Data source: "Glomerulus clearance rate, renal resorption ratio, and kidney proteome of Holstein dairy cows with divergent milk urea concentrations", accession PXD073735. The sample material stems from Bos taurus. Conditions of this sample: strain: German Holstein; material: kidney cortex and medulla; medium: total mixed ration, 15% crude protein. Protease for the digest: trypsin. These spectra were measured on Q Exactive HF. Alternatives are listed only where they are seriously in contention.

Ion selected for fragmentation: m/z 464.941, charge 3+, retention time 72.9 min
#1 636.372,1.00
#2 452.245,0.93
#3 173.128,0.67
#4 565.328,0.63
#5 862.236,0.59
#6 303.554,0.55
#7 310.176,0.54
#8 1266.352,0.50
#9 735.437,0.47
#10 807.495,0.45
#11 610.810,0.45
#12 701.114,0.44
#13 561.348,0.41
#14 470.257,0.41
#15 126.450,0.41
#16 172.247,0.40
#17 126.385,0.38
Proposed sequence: STLVSVAVALAAYK, strong
Monoisotopic mass: 1391.8024 Da
Bonds covered: 5 of 13
From protein: Xanthine dehydrogenase/oxidase (XDH, P80457)
What each peak is: y(6) (636.372); y(4) (452.245); y(5) (565.328); y(2) (310.176); y(7) (735.437); b(5)-H2O (470.257)